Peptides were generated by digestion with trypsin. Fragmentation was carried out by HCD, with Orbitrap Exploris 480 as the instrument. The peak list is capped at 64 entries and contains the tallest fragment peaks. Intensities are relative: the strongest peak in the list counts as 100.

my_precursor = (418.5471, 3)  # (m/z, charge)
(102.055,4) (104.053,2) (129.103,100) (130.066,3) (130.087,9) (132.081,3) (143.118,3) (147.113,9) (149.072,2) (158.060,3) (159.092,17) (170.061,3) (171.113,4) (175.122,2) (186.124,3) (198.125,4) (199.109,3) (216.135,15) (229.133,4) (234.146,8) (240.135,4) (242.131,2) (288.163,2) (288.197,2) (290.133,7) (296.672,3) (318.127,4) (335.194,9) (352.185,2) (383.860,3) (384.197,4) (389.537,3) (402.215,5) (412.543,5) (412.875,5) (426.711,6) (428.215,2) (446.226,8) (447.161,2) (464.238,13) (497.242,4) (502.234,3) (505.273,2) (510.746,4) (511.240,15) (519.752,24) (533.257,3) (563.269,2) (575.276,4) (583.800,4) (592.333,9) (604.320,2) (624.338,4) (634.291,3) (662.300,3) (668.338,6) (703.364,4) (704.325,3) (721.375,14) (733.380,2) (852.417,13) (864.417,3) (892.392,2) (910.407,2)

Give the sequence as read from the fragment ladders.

For the precursor at m/z 418.5471 in charge state 3+, the neutral mass is 1252.619 Da.

y ions, from the C-terminus, starting at water plus a proton (19.018):
y1 147.113: +128.095 = K
y2 234.146: +87.033 = S
y3 335.194: +101.048 = T
y4 464.238: +129.044 = E
y5 592.333: +128.095 = K
y6 721.375: +129.042 = E
y7 852.417: +131.042 = M
Gap from the last y ion to MH+: 401.21 = a gap that this step does not resolve

b series, read from the N-terminus, beginning at a proton (1.007):
b2 216.135: +215.128 = a gap, perhaps K + S
b3 402.215: +186.080 = W
b4 533.257: +131.042 = M
b5 662.300: +129.043 = E

These steps get as far as [215.128]WMEKETSK, leaving the gaps open.

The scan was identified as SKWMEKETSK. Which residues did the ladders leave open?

SK weighs 215.127, for the gap of 215.128.
Its calculated mass is 1252.612 Da, and the precursor gives 1252.619.

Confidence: confident
Marked peaks: 129.103: y1-H2O, 519.752: y8++, 511.240: y8-NH3++, 216.135: b2, 721.375: y6, 464.238: y4, 852.417: y7, 147.113: y1, 335.194: y3, 130.087: y1-NH3, 592.333: y5, 446.226: y4-H2O, 234.146: y2, 290.133: int. WM-CO, 426.711: y7++, 402.215: b3, 412.875: prec-NH3+++, 412.543: prec-H2O+++, 703.364: y6-H2O, 198.125: b2-H2O, 102.055: immonium E, 583.800: y9++, 510.746: b8++, 318.127: int. WM, 199.109: b2-NH3, 389.537: y9+++, 533.257: b4, 662.300: b5, 502.234: b8-NH3++, 296.672: y5++, 104.053: immonium M, 352.185: y6-H2O++